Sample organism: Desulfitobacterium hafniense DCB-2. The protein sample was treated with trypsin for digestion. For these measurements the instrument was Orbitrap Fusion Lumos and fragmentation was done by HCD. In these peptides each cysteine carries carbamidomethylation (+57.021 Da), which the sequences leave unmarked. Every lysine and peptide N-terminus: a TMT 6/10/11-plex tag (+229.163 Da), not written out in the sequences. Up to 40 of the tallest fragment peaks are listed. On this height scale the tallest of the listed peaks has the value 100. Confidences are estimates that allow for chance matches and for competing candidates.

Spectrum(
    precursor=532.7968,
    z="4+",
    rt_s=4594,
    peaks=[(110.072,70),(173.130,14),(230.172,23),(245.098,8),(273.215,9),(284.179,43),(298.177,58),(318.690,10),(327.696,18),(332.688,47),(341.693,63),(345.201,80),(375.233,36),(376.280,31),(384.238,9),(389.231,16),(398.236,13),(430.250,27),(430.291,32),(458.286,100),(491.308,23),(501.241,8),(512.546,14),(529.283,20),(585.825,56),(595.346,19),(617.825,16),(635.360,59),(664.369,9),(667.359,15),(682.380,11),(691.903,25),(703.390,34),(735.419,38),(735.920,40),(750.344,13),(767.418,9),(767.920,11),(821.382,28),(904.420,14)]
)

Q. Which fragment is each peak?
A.
376.280	y1 +K
491.308	y2 +D
703.390	y4 +PD
430.250	y5++ +R
617.825	y8++ +LM[+15.9949]D
667.359	y9++ +V
767.418	y11++ +SL
345.201	b1 +D
458.286	b2 +I
595.346	b3 +H
298.177	b3++
682.380	b4 +S
341.693	b4++
398.236	b5++ +L
585.825	y8-CH4SO++
635.360	y9-CH4SO++
735.419	y11-CH4SO++
664.369	b4-H2O
332.688	b4-H2O++
389.231	b5-H2O++
430.291	a2
110.072	imm H
230.172	cleaved tag
735.920	y11-CH4SO++ isotope
767.920	y11++ isotope

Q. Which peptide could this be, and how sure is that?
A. DIHSLVLM[+15.9949]DRPDDK [99%]

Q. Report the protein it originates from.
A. Filamentation induced by cAMP protein Fic (Dhaf_0086, B8FY50), residues 163 to 176.

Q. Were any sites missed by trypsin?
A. No.

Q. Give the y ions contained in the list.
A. y1, y2, y4, y5, y8, y9 and y11.

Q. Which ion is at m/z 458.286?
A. m/z 458.286, ion b2, the first 2 residues (DI), charge 1+.